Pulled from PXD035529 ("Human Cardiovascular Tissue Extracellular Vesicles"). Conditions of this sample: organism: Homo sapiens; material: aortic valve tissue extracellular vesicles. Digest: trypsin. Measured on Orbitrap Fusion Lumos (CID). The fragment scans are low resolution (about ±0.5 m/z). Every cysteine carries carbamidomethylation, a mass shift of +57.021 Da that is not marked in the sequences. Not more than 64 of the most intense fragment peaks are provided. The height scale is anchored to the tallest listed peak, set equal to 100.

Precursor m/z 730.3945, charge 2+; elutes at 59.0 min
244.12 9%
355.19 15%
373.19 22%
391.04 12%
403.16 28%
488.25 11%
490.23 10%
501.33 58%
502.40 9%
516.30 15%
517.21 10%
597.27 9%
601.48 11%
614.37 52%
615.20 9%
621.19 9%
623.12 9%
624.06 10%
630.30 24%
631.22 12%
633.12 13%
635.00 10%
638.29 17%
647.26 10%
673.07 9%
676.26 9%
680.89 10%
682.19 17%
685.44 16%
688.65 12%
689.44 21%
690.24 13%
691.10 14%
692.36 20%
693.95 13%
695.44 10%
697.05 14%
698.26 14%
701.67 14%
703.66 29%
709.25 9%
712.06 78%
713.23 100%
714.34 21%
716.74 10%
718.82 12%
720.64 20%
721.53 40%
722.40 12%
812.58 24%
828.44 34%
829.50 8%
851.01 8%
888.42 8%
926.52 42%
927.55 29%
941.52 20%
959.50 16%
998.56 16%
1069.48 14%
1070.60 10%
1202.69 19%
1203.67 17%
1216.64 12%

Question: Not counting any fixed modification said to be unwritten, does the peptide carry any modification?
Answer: Negative.

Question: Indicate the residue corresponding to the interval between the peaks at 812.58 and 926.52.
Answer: Gap of 113.94 observed, consistent with residue mass 114.04 for asparagine (N).

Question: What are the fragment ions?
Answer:
- y2, 244.12
- y3, 373.19
- y5, 501.33
- y6, 614.37
- y7, 713.23
- y8, 812.58
- y9, 926.52
- y11, 1202.69
- b8, 959.50
- b11, 1216.64
- y3-H2O, 355.19
- y7-H2O, 695.44
- b3-H2O, 403.16
- b4-H2O, 516.30
- b5-H2O, 630.30
- b7-H2O, 828.44
- b8-H2O, 941.52
- b9-H2O, 998.56
- b10-H2O, 1069.48
- precursor-H2O^2, 721.53
- y5+i, 502.40
- y6+i, 615.20
- y7+i, 714.34
- b7-H2O+i, 829.50
- y9+i, 927.55
- b10-H2O+i, 1070.60
- y11+i, 1203.67

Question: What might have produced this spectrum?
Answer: EQYLNVVLGAEPK (0.99)

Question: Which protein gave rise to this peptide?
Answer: Peptide ABC transporter substrate-binding protein (oppA_5, A0A4U9RLL0, Hathewaya histolytica), residues 42 to 54.

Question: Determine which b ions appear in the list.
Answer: b8 and b11.

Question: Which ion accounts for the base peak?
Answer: Identity of m/z 713.23: y7 - the last 7 residues (VLGAEPK), charge 1+.

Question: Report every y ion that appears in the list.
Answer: y2, y3, y5, y6, y7, y8, y9 and y11.